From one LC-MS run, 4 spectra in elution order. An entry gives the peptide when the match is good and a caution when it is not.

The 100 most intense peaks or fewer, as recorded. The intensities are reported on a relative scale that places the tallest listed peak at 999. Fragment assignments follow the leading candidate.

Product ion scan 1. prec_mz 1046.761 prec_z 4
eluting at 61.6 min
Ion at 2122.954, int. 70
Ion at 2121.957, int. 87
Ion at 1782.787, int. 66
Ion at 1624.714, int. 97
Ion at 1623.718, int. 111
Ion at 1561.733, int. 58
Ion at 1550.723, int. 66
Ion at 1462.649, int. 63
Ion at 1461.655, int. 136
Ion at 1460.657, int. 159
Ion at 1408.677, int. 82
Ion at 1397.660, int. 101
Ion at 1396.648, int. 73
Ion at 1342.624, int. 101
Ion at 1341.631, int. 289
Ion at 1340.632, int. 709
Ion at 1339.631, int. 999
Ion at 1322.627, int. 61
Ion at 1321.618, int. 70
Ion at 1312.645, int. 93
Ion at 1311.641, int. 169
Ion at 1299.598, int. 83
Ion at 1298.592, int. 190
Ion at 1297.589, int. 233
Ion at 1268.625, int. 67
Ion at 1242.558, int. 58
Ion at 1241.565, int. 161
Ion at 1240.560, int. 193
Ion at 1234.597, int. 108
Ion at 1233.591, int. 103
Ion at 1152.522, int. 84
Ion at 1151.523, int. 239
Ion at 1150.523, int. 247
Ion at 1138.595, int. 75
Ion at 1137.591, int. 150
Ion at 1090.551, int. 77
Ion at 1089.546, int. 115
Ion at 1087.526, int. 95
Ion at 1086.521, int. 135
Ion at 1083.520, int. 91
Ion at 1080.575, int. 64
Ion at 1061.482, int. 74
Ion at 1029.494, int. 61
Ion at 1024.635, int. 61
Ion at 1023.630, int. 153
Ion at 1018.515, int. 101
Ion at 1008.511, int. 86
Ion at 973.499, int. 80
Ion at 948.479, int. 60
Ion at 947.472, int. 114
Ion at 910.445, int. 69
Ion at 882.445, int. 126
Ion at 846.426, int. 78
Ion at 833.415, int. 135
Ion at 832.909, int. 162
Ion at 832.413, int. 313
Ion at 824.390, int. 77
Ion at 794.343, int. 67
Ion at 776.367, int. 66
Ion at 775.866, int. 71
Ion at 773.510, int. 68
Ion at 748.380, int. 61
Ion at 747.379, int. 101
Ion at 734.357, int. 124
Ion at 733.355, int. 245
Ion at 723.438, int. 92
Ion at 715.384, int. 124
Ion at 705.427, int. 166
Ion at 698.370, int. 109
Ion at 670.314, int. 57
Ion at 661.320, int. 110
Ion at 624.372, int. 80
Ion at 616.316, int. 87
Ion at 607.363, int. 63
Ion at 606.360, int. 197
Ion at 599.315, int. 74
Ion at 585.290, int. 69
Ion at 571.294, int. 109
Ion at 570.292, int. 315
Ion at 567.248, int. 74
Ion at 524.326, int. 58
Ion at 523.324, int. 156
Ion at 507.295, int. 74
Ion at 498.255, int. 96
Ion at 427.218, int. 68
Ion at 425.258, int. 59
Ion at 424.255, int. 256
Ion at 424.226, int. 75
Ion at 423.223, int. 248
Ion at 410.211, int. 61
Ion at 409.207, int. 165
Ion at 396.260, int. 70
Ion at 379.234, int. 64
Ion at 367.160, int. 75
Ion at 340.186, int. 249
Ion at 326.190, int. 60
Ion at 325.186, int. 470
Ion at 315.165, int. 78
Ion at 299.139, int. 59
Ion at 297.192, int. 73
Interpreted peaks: y3 +FEK 423.223, y4 +F 570.292, y5 +Y 733.355, y9 1150.523, y10 +F 1297.589, y11 +Y 1460.657, y12 +Y 1623.718, b9 910.445, b13 1240.560, b14 +V 1339.631, b14^2 670.314, b16 +PN 1550.723, b16^2 775.866, y9-CH4SO 1086.521, y9-NH3^2 567.248, y10-CH4SO 1233.591, y11-CH4SO 1396.648, b14-H2O 1321.618, a9 882.445, a14 1311.641, int. PNL 325.186, int. PEL 340.186, int. VPNL 424.255, int. TVPE 427.218, int. PELSA 498.255, int. PNLVV 523.324, int. PNLVVT 624.372, int. PELSAY 661.320, int. PNL iso1 326.190, y3 iso1 424.226, int. VPNL iso1 425.258, int. PNLVV iso1 524.326, y4 iso1 571.294, y5 iso1 734.357, b16^2 iso1 776.367, y9-CH4SO iso1 1087.526, y9 iso1 1151.523, y9 iso2 1152.522, y10-CH4SO iso1 1234.597, b13 iso1 1241.565, b13 iso2 1242.558, y10 iso1 1298.592, y10 iso2 1299.598, a14 iso1 1312.645, b14-H2O iso1 1322.627, b14 iso1 1340.632, b14 iso2 1341.631, b14 iso3 1342.624, y11-CH4SO iso1 1397.660, y11 iso1 1461.655, y11 iso2 1462.649, y12 iso1 1624.714
What it could be:
- AMEGTVLAHTDGGVPNLVVTVPELSAYYFGNM[Oxidation]VYFFEK at M+2 (90%)

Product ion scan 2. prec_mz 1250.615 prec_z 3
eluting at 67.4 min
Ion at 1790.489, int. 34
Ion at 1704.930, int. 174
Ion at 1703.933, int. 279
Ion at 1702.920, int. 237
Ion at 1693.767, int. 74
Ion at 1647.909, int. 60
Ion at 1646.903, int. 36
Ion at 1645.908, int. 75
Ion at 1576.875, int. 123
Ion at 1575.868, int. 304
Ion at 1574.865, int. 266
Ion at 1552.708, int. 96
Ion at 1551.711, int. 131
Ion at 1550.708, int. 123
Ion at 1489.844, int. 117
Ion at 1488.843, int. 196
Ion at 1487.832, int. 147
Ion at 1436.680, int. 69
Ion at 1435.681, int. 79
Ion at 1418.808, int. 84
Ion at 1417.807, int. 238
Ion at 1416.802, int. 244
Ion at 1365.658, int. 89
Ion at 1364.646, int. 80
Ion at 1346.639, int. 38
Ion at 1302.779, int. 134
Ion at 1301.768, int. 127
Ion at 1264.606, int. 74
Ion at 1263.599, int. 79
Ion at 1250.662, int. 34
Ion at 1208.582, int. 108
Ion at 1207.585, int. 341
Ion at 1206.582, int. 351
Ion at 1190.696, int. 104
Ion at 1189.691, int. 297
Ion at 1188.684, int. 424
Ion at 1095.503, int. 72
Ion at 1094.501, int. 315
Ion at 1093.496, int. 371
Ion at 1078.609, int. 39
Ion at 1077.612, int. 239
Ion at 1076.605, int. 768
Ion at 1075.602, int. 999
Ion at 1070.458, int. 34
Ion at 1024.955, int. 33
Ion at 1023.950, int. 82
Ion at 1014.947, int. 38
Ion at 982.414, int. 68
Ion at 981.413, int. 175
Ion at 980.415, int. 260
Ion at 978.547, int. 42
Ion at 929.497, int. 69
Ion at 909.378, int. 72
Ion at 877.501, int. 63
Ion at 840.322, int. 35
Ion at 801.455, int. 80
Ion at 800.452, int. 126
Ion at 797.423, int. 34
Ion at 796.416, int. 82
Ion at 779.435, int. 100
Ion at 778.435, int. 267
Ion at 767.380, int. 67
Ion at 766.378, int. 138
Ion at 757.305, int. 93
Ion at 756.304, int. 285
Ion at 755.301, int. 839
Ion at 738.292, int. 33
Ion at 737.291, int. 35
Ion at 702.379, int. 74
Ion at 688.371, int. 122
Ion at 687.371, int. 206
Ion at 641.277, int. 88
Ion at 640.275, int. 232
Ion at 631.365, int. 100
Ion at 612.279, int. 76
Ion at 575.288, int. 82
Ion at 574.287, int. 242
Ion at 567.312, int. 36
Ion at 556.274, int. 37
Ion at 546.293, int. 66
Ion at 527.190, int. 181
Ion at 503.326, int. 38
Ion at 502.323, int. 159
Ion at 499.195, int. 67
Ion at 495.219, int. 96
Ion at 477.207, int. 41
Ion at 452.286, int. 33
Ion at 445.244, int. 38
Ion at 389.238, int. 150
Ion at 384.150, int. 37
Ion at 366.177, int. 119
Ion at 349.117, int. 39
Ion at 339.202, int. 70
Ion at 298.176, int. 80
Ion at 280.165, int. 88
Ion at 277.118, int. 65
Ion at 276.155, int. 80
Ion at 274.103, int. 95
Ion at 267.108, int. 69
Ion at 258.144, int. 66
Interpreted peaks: y2 +EK 276.155, y3 +L 389.238, y4 +I 502.323, y5 +E 631.365, y6 +F 778.435, y7 +V 877.501, y8 +T 978.547, y9 +P 1075.602, y10 +L 1188.684, y11 +I 1301.768, y12 +D 1416.802, y13 +A 1487.832, y14 +S 1574.865, y15 +A 1645.908, y16 +G 1702.920, b4 527.190, b5 +L 640.275, b6 +D 755.301, b8 +PG 909.378, b9 +A 980.415, b10 +L 1093.496, b11 +L 1206.582, b12 +G 1263.599, b13 +T 1364.646, b14 +A 1435.681, b15 +D 1550.708, y2-H2O 258.144, b6-H2O 737.291, b13-H2O 1346.639, b19-NH3^2 1014.947, a4 499.195, a5 612.279, int. EH 267.108, int. ADS 274.103, int. FE 277.118, int. PTV-H2O 280.165, int. PTV 298.176, int. PGAL 339.202, int. SM[Oxidation]N 349.117, int. HLD 366.177, int. PTVF 445.244, int. PGALL 452.286, int. EHLD 495.219, int. PTVFE 574.287, int. PTVFEI 687.371, y4 iso1 503.326, int. PTVFE iso1 575.288, b5 iso1 641.277, int. PTVFEI iso1 688.371, b6-H2O iso1 738.292, b6 iso1 756.304, b6 iso2 757.305, y6 iso1 779.435, b9 iso1 981.413, b9 iso2 982.414, y9 iso1 1076.605, y9 iso2 1077.612, y9 iso3 1078.609, b10 iso1 1094.501, b10 iso2 1095.503, y10 iso1 1189.691, y10 iso2 1190.696, b11 iso1 1207.585, b11 iso2 1208.582, b12 iso1 1264.606, y11 iso1 1302.779, b13 iso1 1365.658, y12 iso1 1417.807, y12 iso2 1418.808, b14 iso1 1436.680, y13 iso1 1488.843, y13 iso2 1489.844, b15 iso1 1551.711, b15 iso2 1552.708, y14 iso1 1575.868, y14 iso2 1576.875, y15 iso1 1646.903, y15 iso2 1647.909, y16 iso1 1703.933, y16 iso2 1704.930
What it could be:
- MEEHLDPGALLGTADSM[Oxidation]NFGASADILPTVFEILEK at M+2 (95%)

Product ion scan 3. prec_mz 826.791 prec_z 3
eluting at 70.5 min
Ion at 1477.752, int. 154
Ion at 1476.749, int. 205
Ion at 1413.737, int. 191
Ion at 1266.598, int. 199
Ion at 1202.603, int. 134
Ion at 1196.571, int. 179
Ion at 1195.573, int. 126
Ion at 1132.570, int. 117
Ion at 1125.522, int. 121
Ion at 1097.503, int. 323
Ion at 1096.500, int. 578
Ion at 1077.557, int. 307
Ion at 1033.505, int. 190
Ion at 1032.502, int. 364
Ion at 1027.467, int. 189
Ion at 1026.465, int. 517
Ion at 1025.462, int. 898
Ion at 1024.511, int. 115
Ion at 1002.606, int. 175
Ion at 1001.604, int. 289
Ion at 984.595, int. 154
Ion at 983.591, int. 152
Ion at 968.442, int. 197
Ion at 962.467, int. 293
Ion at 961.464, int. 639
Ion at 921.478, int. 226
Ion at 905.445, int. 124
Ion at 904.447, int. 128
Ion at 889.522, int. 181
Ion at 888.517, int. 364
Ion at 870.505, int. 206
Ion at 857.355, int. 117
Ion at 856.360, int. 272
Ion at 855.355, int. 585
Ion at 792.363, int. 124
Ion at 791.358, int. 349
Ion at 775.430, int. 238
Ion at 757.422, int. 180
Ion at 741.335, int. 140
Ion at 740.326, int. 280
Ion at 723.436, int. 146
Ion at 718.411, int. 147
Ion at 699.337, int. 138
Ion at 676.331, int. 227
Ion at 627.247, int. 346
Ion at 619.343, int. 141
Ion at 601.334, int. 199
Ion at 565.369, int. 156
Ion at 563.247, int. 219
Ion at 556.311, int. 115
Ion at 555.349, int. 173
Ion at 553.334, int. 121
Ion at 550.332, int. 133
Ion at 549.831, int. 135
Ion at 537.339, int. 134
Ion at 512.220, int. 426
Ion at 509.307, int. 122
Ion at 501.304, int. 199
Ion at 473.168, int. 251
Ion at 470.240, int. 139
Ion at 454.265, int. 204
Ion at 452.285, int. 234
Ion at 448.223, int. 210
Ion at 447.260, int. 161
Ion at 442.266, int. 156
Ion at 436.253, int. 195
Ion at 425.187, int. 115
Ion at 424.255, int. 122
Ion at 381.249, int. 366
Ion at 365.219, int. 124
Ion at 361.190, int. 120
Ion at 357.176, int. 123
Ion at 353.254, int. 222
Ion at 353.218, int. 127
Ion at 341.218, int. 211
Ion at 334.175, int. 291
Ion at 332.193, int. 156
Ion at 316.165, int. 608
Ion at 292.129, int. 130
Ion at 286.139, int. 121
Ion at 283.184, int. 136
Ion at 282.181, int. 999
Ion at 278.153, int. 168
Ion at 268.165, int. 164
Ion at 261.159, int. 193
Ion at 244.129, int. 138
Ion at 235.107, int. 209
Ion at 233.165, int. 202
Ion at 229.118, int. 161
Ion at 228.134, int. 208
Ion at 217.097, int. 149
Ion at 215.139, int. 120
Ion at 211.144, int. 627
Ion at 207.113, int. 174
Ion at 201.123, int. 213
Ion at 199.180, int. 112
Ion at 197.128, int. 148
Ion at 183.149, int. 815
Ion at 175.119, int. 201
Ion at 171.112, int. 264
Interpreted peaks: y2 +MK 278.153, y3 +M[Oxidation] 425.187, y4 +S 512.220, y5 +D 627.247, y6 +I 740.326, y7 +D 855.355, y8 +I 968.442, y9 +G 1025.462, y10 +A 1096.500, y11 +V 1195.573, y12 +A 1266.598, y14 +PI 1476.749, b2 +FS 235.107, b3 +V 334.175, b4 +L 447.260, b6 +TA 619.343, b7 +V 718.411, b8 +G 775.430, b9 +L 888.517, b10 +L 1001.604, y3-CH4SO 361.190, y4-CH4SO 448.223, y5-CH4SO 563.247, y6-CH4SO 676.331, y7-CH4SO 791.358, y8-CH4SO 904.447, y9-CH4SO 961.464, y10-CH4SO 1032.502, y12-CH4SO 1202.603, b2-H2O 217.097, b3-H2O 316.165, b6-H2O 601.334, b8-H2O 757.422, b9-H2O 870.505, b10-H2O 983.591, a2 207.113, int. AVG 228.134, int. PIA 282.181, int. GID 286.139, int. AVGL 341.218, int. AGID 357.176, int. GLLP 381.249, int. PIAVA 452.285, int. PIAVAG 509.307, int. PIA iso1 283.184, y6 iso1 741.335, y7-CH4SO iso1 792.363, y7 iso1 856.360, b9 iso1 889.522, y8-CH4SO iso1 905.445, y9-CH4SO iso1 962.467, b10-H2O iso1 984.595, b10 iso1 1002.606, y9 iso1 1026.465, y9 iso2 1027.467, y10-CH4SO iso1 1033.505, y10 iso1 1097.503, y11 iso1 1196.571, y14 iso1 1477.752
What it could be:
- FSVLTAVGLLPIAVAGIDIDSM[Oxidation]MK at M+1 (90%)
- FSVLTAVGLLPIAVAGIDIDSMM[Oxidation]K at M+1 (10%)
Localization is not certain.

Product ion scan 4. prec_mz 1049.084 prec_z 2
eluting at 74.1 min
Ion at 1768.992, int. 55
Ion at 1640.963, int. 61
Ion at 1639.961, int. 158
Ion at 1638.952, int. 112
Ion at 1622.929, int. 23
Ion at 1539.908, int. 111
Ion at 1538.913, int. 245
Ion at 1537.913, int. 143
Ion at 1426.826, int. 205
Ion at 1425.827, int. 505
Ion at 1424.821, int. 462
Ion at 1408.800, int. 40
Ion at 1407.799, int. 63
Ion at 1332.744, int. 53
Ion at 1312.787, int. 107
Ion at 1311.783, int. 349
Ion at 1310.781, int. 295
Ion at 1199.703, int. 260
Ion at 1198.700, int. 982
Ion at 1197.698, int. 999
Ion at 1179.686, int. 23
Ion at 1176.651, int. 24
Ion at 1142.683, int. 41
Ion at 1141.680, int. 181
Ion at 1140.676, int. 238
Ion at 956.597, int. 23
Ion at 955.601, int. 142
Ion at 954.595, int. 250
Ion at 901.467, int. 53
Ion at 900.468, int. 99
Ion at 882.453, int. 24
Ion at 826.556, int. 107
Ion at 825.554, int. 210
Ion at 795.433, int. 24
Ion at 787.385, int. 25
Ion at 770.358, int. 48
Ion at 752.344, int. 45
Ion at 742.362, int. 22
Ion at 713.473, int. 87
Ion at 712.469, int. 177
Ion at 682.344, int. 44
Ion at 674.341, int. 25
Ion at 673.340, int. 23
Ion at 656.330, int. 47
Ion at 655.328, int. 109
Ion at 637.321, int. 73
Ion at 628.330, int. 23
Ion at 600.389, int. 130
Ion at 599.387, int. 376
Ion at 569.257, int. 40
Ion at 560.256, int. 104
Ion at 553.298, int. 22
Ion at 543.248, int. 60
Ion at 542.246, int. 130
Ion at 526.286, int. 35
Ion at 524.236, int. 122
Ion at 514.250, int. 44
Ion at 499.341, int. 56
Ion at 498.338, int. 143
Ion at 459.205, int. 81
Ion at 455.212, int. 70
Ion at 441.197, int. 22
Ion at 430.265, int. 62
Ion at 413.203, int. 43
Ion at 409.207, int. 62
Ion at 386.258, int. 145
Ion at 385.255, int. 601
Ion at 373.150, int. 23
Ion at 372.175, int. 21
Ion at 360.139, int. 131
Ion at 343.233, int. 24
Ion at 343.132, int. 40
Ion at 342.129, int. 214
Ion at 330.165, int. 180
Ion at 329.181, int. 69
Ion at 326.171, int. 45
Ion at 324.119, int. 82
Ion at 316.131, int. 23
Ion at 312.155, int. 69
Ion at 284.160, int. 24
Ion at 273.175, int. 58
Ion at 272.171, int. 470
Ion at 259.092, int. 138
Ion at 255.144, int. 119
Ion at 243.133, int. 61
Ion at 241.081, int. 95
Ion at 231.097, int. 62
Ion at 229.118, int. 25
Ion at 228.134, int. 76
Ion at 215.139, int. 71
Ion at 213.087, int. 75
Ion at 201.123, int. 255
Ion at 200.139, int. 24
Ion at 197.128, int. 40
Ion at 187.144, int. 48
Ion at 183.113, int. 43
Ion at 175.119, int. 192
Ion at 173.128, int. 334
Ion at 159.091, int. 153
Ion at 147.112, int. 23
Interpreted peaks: -
What it could be: no peptide assigned

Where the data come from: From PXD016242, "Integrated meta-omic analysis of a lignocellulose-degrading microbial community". Experimental condition: organism: SEM1b microbial consortium (Ruminiclostridium thermocellum, Coprothermobacter proteolyticus, Methanothermobacter thermautotrophicus and others); material: cells from culture; medium: spruce cellulose medium; time: 18 h. Proteolysis: trypsin. How were the spectra acquired? On Q Exactive, using HCD.